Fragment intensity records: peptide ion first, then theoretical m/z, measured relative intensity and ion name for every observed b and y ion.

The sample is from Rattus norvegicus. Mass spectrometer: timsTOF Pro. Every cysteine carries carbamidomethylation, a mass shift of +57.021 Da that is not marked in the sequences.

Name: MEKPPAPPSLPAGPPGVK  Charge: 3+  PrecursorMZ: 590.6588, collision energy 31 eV
361.713/804 [y8++]  400.255/383 [y4+]  418.255/631 [y9++]
468.236/871 [b9++]  497.308/796 [y5+]  510.298/593 [y11++]
524.778/563 [b10++]  554.330/300 [y6+]  558.824/759 [y12++]
583.291/661 [b5+]  625.367/263 [y7+]  654.328/721 [b6+]
691.396/954 [y15++]  722.420/999 [y8+]  755.443/714 [y16++]
835.504/376 [y9+]  922.536/413 [y10+]  935.466/210 [b9+]
1019.588/165 [y11+]  1048.550/421 [b10+]  1116.641/458 [y12+]
1187.678/180 [y13+]

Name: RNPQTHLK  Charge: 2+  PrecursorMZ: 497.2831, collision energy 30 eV
260.197/254 [y2+]  271.151/375 [b2+]  397.256/356 [y3+]
496.263/666 [b4+]  498.303/703 [y4+]  597.310/999 [b5+]
626.362/222 [y5+]  723.415/278 [y6+]  734.369/694 [b6+]
837.458/190 [y7+]  847.453/282 [b7+]

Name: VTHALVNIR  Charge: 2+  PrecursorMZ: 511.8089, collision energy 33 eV
338.182/164 [b3+]  402.246/202 [y3+]  409.219/130 [b4+]
501.314/338 [y4+]  522.303/145 [b5+]  614.398/490 [y5+]
621.372/199 [b6+]  685.436/999 [y6+]  735.415/335 [b7+]
822.494/234 [y7+]  848.499/168 [b8+]  923.542/152 [y8+]

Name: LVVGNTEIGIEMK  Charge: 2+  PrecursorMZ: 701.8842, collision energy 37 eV
213.160/326 [b2+]  278.153/320 [y2+]  312.228/472 [b3+]
369.250/478 [b4+]  407.196/326 [y3+]  483.293/233 [b5+]
520.280/369 [y4+]  577.301/271 [y5+]  584.340/320 [b6+]
690.385/635 [y6+]  819.428/375 [y7+]  826.467/364 [b8+]
883.488/386 [b9+]  920.476/206 [y8+]  1034.519/125 [y9+]
1091.540/999 [y10+]  1125.615/179 [b11+]  1190.609/255 [y11+]
1289.677/353 [y12+]

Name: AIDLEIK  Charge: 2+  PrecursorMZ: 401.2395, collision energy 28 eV
260.197/304 [y2+]  389.239/290 [y3+]  502.324/336 [y4+]
617.350/999 [y5+]  730.435/293 [y6+]

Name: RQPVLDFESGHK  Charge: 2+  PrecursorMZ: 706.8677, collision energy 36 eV
284.172/917 [y2+]  341.193/999 [y3+]  382.220/402 [b3+]
428.225/556 [y4+]  557.268/288 [y5+]  594.372/412 [b5+]
704.336/886 [y6+]  709.399/525 [b6+]  819.363/989 [y7+]
1072.542/536 [b9+]  1128.568/618 [y10+]  1129.564/247 [b10+]
1266.623/402 [b11+]